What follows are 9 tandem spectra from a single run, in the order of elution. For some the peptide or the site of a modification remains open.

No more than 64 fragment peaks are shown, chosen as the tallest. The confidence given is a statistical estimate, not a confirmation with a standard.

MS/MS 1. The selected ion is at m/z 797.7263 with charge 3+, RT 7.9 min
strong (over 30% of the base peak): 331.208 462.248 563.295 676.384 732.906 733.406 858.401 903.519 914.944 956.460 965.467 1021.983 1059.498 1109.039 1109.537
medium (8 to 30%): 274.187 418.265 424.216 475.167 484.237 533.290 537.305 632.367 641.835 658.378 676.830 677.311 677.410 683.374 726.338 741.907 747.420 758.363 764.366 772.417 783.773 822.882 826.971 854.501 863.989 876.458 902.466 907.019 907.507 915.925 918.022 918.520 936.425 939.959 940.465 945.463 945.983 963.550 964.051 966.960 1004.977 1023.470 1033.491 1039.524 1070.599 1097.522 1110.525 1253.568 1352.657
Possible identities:
1) GPLN[+0.9840]TPLSDVEEVYEALTMGVR [probable]
Chemical formula: C104H167N25O37S | Calculated mass: 2390.1675 Da | Error: -4.4 ppm | Cleavages seen: 9 of 21 | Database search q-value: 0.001 | Order not fixed by the main ion series: G1-T5, P6-V13, V21-R22
Annotated peaks: {"y2+ +VR": 274.187, "y3+ +G": 331.208, "y4+ +M": 462.248, "y5+ +T": 563.295, "y6+ +L": 676.384, "y7+ +A": 747.420, "y8+ +E": 876.458, "y9+ +Y": 1039.524, "b5+": 484.237, "b13+": 1352.657, "y17-H2O++": 945.463}

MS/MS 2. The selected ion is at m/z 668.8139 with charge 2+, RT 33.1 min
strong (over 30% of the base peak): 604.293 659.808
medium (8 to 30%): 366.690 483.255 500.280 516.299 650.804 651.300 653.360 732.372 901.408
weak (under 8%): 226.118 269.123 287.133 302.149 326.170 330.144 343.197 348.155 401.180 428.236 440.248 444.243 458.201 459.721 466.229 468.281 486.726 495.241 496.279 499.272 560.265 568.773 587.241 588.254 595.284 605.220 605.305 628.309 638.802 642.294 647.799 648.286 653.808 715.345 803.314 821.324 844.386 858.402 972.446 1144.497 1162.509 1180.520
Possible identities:
1) EAFAGESQ[+0.9840]ANRR [confident]
Chemical formula: C54H85N19O21 | Calculated mass: 1335.6167 Da | Error: -2.6 ppm | Cleavages seen: 7 of 11 | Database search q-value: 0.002 | Order not fixed by the main ion series: G5-E6, S7-Q8, A9-R11
Annotated peaks: {"y4+": 516.299, "y6+ +SQ[+0.9840]": 732.372, "y6++": 366.690, "y8++ +GE": 459.721, "y9++ +A": 495.241, "y10++ +F": 568.773, "y11++ +A": 604.293, "b3+ +EAF": 348.155, "b8+": 821.324, "b11+ +ANR": 1162.509, "y3-NH3+": 428.236, "y4-NH3+": 499.272, "y5-NH3+": 628.309, "y6-NH3+": 715.345, "y7-NH3+": 844.386, "y8-NH3+": 901.408, "y9-NH3+": 972.446, "y9-NH3++": 486.726, "y10-NH3++": 560.265, "y11-H2O++": 595.284, "b3-H2O+": 330.144, "b4-H2O+": 401.180, "b5-H2O+": 458.201, "b6-H2O+": 587.241, "b8-H2O+": 803.314, "b11-H2O+": 1144.497, "p-H2O++": 659.808}

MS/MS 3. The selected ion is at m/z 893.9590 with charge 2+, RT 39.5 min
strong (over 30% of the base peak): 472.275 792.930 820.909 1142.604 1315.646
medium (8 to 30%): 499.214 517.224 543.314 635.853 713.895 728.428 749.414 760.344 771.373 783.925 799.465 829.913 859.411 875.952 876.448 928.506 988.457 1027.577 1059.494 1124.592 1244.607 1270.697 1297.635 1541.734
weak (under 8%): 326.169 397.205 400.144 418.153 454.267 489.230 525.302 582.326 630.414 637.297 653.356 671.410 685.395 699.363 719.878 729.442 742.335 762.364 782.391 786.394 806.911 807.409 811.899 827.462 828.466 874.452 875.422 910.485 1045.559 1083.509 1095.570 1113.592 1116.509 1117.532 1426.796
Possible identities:
1) SDSAGVKDVQ[+0.9840]AGKAPEVK [confident]
Chemical formula: C75H127N21O29 | Calculated mass: 1785.9109 Da | Error: -4.1 ppm | Cleavages seen: 15 of 17 | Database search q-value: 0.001 | Order not fixed by the main ion series: S1-D2, P15-E16
Annotated peaks: {"y4+": 472.275, "y5+ +A": 543.314, "y6+ +K": 671.410, "y7+ +G": 728.428, "y8+ +A": 799.465, "y9+ +Q[+0.9840]": 928.506, "y10+ +V": 1027.577, "y11+ +D": 1142.604, "y12+ +K": 1270.697, "y12++": 635.853, "y14+ +GV": 1426.796, "y14++": 713.895, "y15++ +A": 749.414, "y16++ +S": 792.930, "b5+": 418.153, "b6+ +V": 517.224, "b8+ +KD": 760.344, "b9+ +V": 859.411, "b10+ +Q[+0.9840]": 988.457, "b11+ +A": 1059.494, "b12+ +G": 1116.509, "b13+ +K": 1244.607, "b14+ +A": 1315.646, "b16+ +PE": 1541.734, "b16++": 771.373, "b17++ +V": 820.909, "y4-H2O+": 454.267, "y5-H2O+": 525.302, "y11-H2O+": 1124.592, "y16-H2O++": 783.925, "b5-H2O+": 400.144, "b6-H2O+": 499.214, "b8-H2O+": 742.335, "b14-H2O+": 1297.635, "b16-H2O++": 762.364, "b17-H2O++": 811.899, "a6+": 489.230, "internal PEV": 326.169, "internal APEV": 397.205}

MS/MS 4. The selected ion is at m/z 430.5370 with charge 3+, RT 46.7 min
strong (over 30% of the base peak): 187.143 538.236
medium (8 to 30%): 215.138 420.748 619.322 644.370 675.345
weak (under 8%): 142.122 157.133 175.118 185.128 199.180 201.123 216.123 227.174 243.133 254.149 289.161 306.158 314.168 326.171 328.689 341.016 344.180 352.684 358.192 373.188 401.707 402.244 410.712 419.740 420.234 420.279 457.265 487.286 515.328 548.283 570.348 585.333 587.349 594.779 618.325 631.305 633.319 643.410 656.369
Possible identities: no confident match

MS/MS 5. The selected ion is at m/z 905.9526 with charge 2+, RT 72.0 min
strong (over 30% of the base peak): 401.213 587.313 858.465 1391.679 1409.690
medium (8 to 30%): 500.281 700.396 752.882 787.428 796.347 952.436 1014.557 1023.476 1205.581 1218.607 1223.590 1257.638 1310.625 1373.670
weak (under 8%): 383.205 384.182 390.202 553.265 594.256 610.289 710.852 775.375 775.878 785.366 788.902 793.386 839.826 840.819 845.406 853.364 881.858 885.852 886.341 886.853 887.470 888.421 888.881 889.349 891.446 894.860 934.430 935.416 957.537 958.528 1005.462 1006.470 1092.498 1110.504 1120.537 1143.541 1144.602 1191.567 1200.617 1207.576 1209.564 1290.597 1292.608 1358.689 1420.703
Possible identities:
1) IFEYGGEGVASLSVPER via the M+1 peak [confident]
Chemical formula: C81H124N20O27 | Calculated mass: 1808.8945 Da | Cleavages seen: 12 of 16 | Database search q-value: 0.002 | Order not fixed by the main ion series: I1-F2, G6-E7, P15-R17
Annotated peaks: {"y3+ +PER": 401.213, "y4+ +V": 500.281, "y5+ +S": 587.313, "y6+ +L": 700.396, "y7+ +S": 787.428, "y8+ +A": 858.465, "y9+ +V": 957.537, "y10+ +G": 1014.557, "y12+ +GE": 1200.617, "y13+ +G": 1257.638, "y14+ +Y": 1420.703, "y14++": 710.852, "y15++ +E": 775.375, "b3+ +IFE": 390.202, "b4+ +Y": 553.265, "b5+ +G": 610.289, "b7+ +GE": 796.347, "b8+ +G": 853.364, "b9+ +V": 952.436, "b10+ +A": 1023.476, "b11+ +S": 1110.504, "b12+ +L": 1223.590, "b13+ +S": 1310.625, "b14+ +V": 1409.690, "y3-H2O+": 383.205, "y3-NH3+": 384.182, "b9-H2O+": 934.430, "b10-H2O+": 1005.462, "b11-H2O+": 1092.498, "b12-H2O+": 1205.581, "b13-H2O+": 1292.608, "b14-H2O+": 1391.679, "y15++ iso1": 775.878, "b10-H2O+ iso1": 1006.470}

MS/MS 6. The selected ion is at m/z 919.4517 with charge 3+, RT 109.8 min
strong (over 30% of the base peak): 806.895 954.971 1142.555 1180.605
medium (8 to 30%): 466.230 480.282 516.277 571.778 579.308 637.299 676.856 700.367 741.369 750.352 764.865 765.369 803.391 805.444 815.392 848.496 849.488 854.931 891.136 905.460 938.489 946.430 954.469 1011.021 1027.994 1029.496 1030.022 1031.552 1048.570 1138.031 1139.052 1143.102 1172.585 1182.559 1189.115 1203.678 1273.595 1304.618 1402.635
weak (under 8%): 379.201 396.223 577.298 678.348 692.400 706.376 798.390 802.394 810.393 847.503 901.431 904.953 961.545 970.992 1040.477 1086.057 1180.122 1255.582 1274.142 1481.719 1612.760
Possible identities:
1) KNPDDLAAIISDVEMPVMDGYSFVK via the M+2 peak [probable]
Chemical formula: C122H192N28O40S2 | Calculated mass: 2753.3292 Da | Cleavages seen: 9 of 24 | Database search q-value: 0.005 | Order not fixed by the main ion series: K1-I9, I10-V13, P16-V17, G20-Y21, S22-V24
Annotated peaks: {"y4+": 480.282, "y6+ +GY": 700.367, "y7+ +D": 815.392, "y8+ +M": 946.430, "y10+ +PV": 1142.555, "y10++": 571.778, "y11+ +M": 1273.595, "y11++": 637.299, "y12+ +E": 1402.635, "b9+": 938.489, "b13++": 676.856, "b14++ +E": 741.369, "b15+ +M": 1612.760, "b15++": 806.895, "b17++ +PV": 904.953, "b19++ +MD": 1027.994, "b21++ +GY": 1138.031, "b24++ +SFV": 1304.618, "y11-H2O+": 1255.582, "b15-NH3++": 798.390, "b17++ iso1": 905.460}

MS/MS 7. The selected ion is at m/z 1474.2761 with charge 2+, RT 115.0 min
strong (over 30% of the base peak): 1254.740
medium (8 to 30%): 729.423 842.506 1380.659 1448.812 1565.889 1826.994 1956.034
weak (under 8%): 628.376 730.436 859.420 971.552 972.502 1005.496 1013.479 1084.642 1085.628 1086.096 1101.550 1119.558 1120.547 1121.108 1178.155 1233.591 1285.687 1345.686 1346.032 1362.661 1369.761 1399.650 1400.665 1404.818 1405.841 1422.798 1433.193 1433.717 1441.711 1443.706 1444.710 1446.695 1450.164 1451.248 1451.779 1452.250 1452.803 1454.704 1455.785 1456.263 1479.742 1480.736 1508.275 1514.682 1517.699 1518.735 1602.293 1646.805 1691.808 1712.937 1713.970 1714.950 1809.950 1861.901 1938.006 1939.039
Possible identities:
1) VFESEIATLENFVPDGLLEITPDKIR via the M+2 peak [confident]
Chemical formula: C134H213N31O43 | Calculated mass: 2944.5434 Da | Cleavages seen: 14 of 25 | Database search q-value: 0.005 | Order not fixed by the main ion series: V1-E3, S4-I6, A7-L9, G16-L17, P22-R26
Annotated peaks: {"y5+": 628.376, "y6+ +T": 729.423, "y7+ +I": 842.506, "y8+ +E": 971.552, "y9+ +L": 1084.642, "y11+ +GL": 1254.740, "y12+ +D": 1369.761, "y14+ +VP": 1565.889, "y15+ +F": 1712.937, "y16+ +N": 1826.994, "y17+ +E": 1956.034, "y20++ +ATL": 1121.108, "y23++ +SEI": 1285.687, "b10+": 1119.558, "b11+ +N": 1233.591, "b12+ +F": 1380.659, "b13+ +V": 1479.742, "b15+ +PD": 1691.808, "b17+ +GL": 1861.901, "y13-H2O+": 1448.812, "y16-NH3+": 1809.950, "y17-H2O+": 1938.006, "b8-H2O+": 859.420, "b9-H2O+": 972.502, "b10-H2O+": 1101.550, "b12-H2O+": 1362.661, "b13+ iso1": 1480.736}

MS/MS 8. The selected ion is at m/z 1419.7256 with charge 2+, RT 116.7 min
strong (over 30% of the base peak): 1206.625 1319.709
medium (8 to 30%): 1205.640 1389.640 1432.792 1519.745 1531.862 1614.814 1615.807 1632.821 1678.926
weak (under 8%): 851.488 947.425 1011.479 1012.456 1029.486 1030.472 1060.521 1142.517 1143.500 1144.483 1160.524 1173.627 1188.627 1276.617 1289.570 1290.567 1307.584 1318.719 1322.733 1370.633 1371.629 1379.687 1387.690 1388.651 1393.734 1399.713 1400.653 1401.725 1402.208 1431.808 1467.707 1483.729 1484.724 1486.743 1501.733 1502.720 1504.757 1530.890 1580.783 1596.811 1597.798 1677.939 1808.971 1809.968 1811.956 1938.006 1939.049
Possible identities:
1) VQELSTENGAMFVLLPEETFTQ[+0.9840]IIK [possible]
2) QVELSTENGAMFVLLPEETFTQ[+0.9840]IIK [unlikely]
Annotated peaks under the best match: {"y7+": 851.488, "y10+ +PEE": 1206.625, "y11+ +L": 1319.709, "y12+ +L": 1432.792, "y13+ +V": 1531.862, "y14+ +F": 1678.926, "y15+ +M": 1809.968, "b10+": 1029.486, "b11+ +M": 1160.524, "b12+ +F": 1307.584, "b14+ +VL": 1519.745, "b15+ +L": 1632.821, "b10-H2O+": 1011.479, "b10-NH3+": 1012.456, "b11-H2O+": 1142.517, "b11-NH3+": 1143.500, "b12-NH3+": 1290.567, "b13-H2O+": 1388.651, "b13-NH3+": 1389.640, "b14-H2O+": 1501.733, "b14-NH3+": 1502.720, "b15-H2O+": 1614.814, "b15-NH3+": 1615.807}

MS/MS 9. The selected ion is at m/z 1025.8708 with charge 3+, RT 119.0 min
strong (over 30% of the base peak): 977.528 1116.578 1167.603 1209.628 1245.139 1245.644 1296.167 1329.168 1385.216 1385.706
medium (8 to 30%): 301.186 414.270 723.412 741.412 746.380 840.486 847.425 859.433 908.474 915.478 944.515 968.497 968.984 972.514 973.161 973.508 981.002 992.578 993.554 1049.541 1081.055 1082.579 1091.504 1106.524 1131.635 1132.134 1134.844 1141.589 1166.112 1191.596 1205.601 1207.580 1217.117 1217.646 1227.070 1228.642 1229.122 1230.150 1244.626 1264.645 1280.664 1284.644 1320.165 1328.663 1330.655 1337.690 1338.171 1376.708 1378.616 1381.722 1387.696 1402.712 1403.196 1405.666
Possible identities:
1) SALQNAASVASLMLTTEVM[+15.9949]IADIPEKEPK via the M+2 peak [probable]
Chemical formula: C132H225N33O46S2 | Calculated mass: 3072.5723 Da | Cleavages seen: 11 of 28 | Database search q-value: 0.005 | Order not fixed by the main ion series: S1-A2, L3-Q4, S11-L12, L14-D22, I23-K29
Annotated peaks: {"y7+": 840.486, "y16++": 915.478, "y17++ +M": 981.002, "y19++ +SL": 1081.055, "y20++ +A": 1116.578, "y21++ +V": 1166.112, "y22++ +S": 1209.628, "y23++ +A": 1245.139, "y24++ +A": 1280.664, "y25++ +N": 1337.690, "y27+++ +LQ": 972.514, "b13+": 1244.626, "y25-H2O++": 1328.663, "y25-NH3++": 1329.168, "y23++ iso1": 1245.644}

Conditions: Proteolysis was carried out with trypsin. Spectra were acquired by CID fragmentation; the instrument was LTQ Orbitrap Velos.